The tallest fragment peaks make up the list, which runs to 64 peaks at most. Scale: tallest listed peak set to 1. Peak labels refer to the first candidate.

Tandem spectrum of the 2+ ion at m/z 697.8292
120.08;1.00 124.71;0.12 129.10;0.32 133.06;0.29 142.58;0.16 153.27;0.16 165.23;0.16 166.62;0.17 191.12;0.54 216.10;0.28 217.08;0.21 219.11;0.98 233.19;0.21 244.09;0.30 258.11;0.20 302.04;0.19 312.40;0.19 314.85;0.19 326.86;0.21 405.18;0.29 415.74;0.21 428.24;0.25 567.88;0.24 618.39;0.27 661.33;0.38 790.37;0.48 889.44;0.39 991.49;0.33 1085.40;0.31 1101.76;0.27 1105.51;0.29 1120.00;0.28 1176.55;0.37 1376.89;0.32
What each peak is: {"661.33": "y5", "790.37": "y6", "889.44": "y7", "1105.51": "y9", "1176.55": "y10", "219.11": "b2", "405.18": "b4", "191.12": "a2", "217.08": "internal DT", "258.11": "internal EQ", "120.08": "imm. F"}
First choice: FAADTVETEQQR
Conf.: 0.99
Mods: none; Chemical formula: C58H91N17O23; Precursor mass error: -2.5 ppm; Explained intensity: 49%; Backbone bonds with an ion: 6 of 11; Stretches of unproven order: F1-A2, T8-R12

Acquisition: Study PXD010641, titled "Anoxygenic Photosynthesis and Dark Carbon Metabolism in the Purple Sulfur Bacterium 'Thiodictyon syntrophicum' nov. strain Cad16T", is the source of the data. The sample was prepared from Candidatus Thiodictyon syntrophicum str. Cad16. The sample: strain: Cad16T; genome: GCA_002813775.1; material: cells from in situ dialysis bag culture; medium: autotrophic Pfennig's medium II; setting: Lake Cadagno chemocline, in situ. Protease used: trypsin. MS/MS on Q Exactive, fragmentation by HCD.